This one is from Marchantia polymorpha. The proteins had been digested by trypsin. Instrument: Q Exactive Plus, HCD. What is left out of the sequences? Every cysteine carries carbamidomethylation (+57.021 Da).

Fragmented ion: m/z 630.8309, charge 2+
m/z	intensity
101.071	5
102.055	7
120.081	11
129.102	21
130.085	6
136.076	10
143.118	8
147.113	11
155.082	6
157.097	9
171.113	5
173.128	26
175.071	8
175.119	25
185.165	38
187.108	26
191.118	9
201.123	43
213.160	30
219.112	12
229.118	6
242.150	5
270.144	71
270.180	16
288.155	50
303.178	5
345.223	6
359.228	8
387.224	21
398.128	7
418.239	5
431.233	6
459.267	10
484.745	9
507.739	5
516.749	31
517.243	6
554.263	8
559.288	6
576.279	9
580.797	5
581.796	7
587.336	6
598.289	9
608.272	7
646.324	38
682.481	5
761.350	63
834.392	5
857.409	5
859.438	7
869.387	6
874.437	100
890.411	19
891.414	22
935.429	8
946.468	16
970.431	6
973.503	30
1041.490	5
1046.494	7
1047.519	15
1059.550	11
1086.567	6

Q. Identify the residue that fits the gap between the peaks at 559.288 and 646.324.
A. The separation is 87.036, consistent with serine (S) at residue mass 87.032.

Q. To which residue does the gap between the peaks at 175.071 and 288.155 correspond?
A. gap=113.084; residue=leucine or isoleucine (L/I); residue mass=113.084

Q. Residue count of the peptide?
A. Its length is 11 residues.

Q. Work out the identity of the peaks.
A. {"175.119": "y1", "303.178": "y2", "431.233": "y3", "559.288": "y4", "646.324": "y5", "761.350": "y6", "874.437": "y7", "973.503": "y8", "175.071": "b2", "288.155": "b3", "387.224": "b4", "857.409": "y7-NH3", "270.144": "b3-H2O", "359.228": "a4", "173.128": "int SL-CO", "185.165": "int LV-CO", "201.123": "int SL", "213.160": "int LV", "229.118": "int LD", "101.071": "Q immonium"}

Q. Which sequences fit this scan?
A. {"SSLVLDSQQQR": "high"}

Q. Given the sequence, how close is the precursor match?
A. m/z calculated: 630.8308. Resulting error: +0.2 ppm.